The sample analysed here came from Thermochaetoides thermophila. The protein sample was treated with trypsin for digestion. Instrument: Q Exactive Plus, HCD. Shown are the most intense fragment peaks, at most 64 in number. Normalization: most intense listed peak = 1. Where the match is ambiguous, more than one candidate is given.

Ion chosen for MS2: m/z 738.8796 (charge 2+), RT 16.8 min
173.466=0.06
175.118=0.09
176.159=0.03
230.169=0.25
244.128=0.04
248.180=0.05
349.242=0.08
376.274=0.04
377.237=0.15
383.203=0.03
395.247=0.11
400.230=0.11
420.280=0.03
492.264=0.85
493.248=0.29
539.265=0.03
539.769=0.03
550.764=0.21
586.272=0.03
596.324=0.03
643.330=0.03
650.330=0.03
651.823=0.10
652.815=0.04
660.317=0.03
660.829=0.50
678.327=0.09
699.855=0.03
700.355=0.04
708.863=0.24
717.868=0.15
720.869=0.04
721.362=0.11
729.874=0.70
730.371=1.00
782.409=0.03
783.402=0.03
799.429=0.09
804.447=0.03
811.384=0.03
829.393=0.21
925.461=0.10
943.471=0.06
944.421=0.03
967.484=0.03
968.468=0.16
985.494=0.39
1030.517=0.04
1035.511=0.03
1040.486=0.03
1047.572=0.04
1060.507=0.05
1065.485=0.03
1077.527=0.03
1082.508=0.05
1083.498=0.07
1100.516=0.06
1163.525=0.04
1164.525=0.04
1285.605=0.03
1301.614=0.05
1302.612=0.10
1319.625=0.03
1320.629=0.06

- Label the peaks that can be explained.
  [(175.118, "y1 +R"), (400.230, "y3 +PQ"), (799.429, "y6 +WGR"), (985.494, "y8 +GE"), (493.248, "y8 2+"), (1100.516, "y9 +N(+0.98)"), (550.764, "y9 2+"), (377.237, "b1 +(+229.16)-F"), (492.264, "b2 +N(+0.98)"), (678.327, "b4 +GE"), (1077.527, "b7 +WGR"), (539.265, "b7 2+"), (651.823, "b9 2+ +PQ"), (383.203, "y3-NH3"), (596.324, "y5-NH3"), (782.409, "y6-NH3"), (967.484, "y8-H2O"), (968.468, "y8-NH3"), (1082.508, "y9-H2O"), (1083.498, "y9-NH3"), (660.317, "b4-H2O"), (1060.507, "b7-NH3"), (1285.605, "b9-NH3"), (349.242, "a1"), (650.330, "a4"), (729.874, "prec-H2O 2+"), (730.371, "prec-NH3 2+"), (230.169, "intact tag"), (539.769, "b7 2+ iso1")]

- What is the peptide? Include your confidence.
  (+229.16)-FN(+0.98)GEWGRPQR
Estimated probability: 99%